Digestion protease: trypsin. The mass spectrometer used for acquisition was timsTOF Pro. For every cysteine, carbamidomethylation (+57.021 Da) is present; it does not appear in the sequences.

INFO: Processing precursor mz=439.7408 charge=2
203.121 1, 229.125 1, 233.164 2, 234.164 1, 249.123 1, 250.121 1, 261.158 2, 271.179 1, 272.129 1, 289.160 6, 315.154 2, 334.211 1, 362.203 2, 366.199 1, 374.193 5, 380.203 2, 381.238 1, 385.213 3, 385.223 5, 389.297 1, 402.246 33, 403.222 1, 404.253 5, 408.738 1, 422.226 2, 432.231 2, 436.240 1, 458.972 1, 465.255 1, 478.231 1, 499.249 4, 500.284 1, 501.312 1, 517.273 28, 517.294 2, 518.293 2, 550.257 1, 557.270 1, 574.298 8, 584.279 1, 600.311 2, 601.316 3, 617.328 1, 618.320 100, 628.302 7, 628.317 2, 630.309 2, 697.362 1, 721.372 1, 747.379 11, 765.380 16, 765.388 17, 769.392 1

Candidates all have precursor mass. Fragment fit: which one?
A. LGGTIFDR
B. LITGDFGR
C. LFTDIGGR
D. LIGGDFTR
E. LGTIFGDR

Selected: C, LFTDIGGR. Matched b and y ions per candidate: 1 for A, 1 for B, 6 for C, 1 for D and 1 for E.

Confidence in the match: confident, 99%
Marked peaks: 289.160 [y3] | 402.246 [y4] | 517.273 [y5] | 618.320 [y6] | 765.388 [y7] | 261.158 [b2] | 385.223 [y4-NH3] | 600.311 [y6-H2O] | 747.379 [y7-H2O] | 374.193 [y7-H2O++] | 233.164 [a2] | 334.211 [a3] | 249.123 [int FT]